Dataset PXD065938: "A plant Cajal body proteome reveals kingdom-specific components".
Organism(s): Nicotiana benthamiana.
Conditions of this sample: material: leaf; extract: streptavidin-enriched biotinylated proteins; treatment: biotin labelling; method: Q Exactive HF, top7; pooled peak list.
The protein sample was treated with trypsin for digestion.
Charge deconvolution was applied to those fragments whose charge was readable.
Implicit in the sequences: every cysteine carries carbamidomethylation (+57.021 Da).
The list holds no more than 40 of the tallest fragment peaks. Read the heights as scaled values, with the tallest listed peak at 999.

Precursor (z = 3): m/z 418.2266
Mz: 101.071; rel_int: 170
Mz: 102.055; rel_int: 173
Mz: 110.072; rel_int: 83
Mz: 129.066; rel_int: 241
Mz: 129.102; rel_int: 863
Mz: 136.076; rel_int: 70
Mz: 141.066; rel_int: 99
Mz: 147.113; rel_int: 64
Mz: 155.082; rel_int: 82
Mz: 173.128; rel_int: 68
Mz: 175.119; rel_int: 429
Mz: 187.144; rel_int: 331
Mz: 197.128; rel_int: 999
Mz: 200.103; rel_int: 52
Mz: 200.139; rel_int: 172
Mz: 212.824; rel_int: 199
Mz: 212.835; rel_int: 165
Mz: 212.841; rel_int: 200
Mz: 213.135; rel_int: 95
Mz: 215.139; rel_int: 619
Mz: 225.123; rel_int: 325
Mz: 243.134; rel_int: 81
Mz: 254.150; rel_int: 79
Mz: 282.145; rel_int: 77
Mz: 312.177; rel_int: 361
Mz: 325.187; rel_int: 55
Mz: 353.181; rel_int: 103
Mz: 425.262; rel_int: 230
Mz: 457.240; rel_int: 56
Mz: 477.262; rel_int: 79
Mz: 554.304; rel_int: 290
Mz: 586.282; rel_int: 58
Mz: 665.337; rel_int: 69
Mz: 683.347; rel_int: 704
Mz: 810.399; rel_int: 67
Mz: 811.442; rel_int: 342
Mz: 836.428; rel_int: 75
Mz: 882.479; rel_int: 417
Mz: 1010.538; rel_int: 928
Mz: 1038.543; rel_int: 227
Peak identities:
- 175.119: y1+
- 312.177: y2+
- 425.262: y3+
- 213.135: y3++
- 554.304: y4+
- 683.347: y5+
- 811.442: y6+
- 882.479: y7+
- 477.262: y8++
- 1010.538: y9+
- 243.134: b2+
- 665.337: y5-H2O+
- 225.123: b2-H2O+
- 282.145: b3-H2O+
- 353.181: b4-H2O+
- 810.399: b8-H2O+
- 102.055: a1+
- 215.139: a2+
- 101.071: int(GA-CO)
- 129.066: int(GA)
- 200.103: int(GAA)
- 200.139: int(AK)
- 110.072: imm. H
Possible peptides:
  ELGAAKEELHR (prob. 99%)
Modifications: none
Mass error: +0.7 ppm
Bonds covered: 9 of 10
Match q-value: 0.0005
Observed mass: 1251.658 Da